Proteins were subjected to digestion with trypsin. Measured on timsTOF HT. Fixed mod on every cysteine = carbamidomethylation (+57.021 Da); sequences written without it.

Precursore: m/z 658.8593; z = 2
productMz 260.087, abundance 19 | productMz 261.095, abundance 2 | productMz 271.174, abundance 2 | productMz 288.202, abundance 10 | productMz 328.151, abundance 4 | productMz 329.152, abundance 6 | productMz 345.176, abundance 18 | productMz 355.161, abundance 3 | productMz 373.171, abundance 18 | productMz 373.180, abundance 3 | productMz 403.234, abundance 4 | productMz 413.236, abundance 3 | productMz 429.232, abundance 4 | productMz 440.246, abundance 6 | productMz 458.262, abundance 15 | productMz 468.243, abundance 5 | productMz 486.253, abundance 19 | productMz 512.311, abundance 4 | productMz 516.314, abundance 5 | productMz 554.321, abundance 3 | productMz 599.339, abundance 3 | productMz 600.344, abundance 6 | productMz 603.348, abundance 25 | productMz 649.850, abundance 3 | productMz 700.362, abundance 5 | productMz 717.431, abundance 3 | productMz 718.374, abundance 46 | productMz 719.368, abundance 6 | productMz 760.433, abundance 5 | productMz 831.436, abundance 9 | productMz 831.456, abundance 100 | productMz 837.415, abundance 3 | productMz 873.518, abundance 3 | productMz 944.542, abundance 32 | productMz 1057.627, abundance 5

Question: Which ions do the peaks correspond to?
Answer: 288.202 is y2 +IR, 403.234 is y3 +D, 516.314 is y4 +L, 603.348 is y5 +S, 718.374 is y6 +D, 831.456 is y7 +L, 944.542 is y8 +L, 1057.627 is y9 +L, 260.087 is b3 +SGD, 373.171 is b4 +L, 486.253 is b5 +L, 599.339 is b6 +L, 271.174 is y2-NH3, 700.362 is y6-H2O, 355.161 is b4-H2O, 468.243 is b5-H2O, 345.176 is a4, 458.262 is a5, 649.850 is precursor-H2O(2+), 429.232 is int. LLDS

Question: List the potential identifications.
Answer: SGDLLLDSLDIR 99%

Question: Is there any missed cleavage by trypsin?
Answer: No, none.